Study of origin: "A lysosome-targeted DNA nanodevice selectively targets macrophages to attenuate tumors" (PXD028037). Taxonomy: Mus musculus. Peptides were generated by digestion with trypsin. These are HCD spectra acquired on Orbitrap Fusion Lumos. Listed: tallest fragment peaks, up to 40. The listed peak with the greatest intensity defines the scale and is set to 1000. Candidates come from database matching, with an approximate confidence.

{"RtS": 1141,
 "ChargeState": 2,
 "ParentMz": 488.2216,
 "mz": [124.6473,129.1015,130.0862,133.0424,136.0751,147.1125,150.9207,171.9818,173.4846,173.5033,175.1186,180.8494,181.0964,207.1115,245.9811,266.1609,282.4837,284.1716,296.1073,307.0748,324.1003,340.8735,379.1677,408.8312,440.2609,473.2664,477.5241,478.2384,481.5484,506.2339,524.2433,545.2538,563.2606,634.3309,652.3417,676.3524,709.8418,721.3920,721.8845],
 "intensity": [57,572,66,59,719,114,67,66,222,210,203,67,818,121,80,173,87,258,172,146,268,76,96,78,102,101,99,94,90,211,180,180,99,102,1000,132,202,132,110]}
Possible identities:
1) YC(+57.02)PDGVHK (98%)
Mods: carbamidomethylation on C2; Theoretical neutral mass: 974.4280 Da; Error: +0.7 ppm; Protein match: Serine/threonine-protein kinase VRK1 (Vrk1, Q80X41); Protein positions: 204-211
Fragment ions: y1-H2O 129.1015; y1-NH3 130.0862; C(cam) immonium 133.0424; Y immonium 136.0751; y1 147.1125; y2-H2O 266.1609; y2 284.1716; a2 296.1073; b2 324.1003; y4 440.2609; internal PDGVH 506.2339; y6-H2O 634.3309; y6 652.3417